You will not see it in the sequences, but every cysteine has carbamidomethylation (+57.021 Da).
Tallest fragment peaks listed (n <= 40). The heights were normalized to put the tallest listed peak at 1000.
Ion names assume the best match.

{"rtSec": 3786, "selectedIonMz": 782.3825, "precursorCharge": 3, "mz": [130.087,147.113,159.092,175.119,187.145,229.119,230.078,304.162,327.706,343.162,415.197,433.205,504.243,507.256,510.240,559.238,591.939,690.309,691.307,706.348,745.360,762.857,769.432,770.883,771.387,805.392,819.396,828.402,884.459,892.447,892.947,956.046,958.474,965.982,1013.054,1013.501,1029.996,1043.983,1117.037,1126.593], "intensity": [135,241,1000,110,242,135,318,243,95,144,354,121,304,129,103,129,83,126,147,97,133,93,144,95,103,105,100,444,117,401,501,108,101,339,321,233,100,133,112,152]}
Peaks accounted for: y1 (147.113) | y5++ (327.706) | y6 (769.432) | y7 (884.459) | y8 (1013.501) | y8++ (507.256) | y9 (1126.593) | y13++ (770.883) | y14++ (828.402) | y15++ (892.447) | y16++ (965.982) | y17+++ (706.348) | b2 (229.119) | b3 (415.197) | b6 (805.392) | y1-NH3 (130.087) | y14-H2O++ (819.396) | DRTH internal (510.240) | imm W (159.092) | y13++ isotope (771.387) | y15++ isotope (892.947)
Best candidate: IDWFKDEADVLEDDRTHIK [almost certain]
Modified residues: none | Molecular formula: C104H157N27O35 | Calculated monoisotopic mass: 2344.1335 Da | Error: -3.4 ppm | Matched intensity: 62% | Backbone bonds with an ion: 11 of 18 | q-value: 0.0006 | Species: Mus musculus | Measured neutral mass: 2344.126 Da | Residues whose order the peaks leave open: I1-D2, E7-V10, R15-I18

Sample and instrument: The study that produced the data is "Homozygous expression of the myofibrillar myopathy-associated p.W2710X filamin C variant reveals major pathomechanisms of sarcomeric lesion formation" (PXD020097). The sample was taken from Mus musculus. The study examines homozygous knock-in mice carrying the myofibrillar myopathy-associated filamin C p.W2711X truncation to uncover mechanisms of sarcomeric lesion formation. Type I and type II fibers were laser-microdissected from soleus muscle of homozygous and wild-type mice and compared by label-free spectral-counting proteomics. Sample details: material: soleus muscle fiber sarcoplasm, laser-microdissected; extract: tryptic digest. Enzyme used for proteolysis: trypsin. The instrument in this experiment was Q Exactive.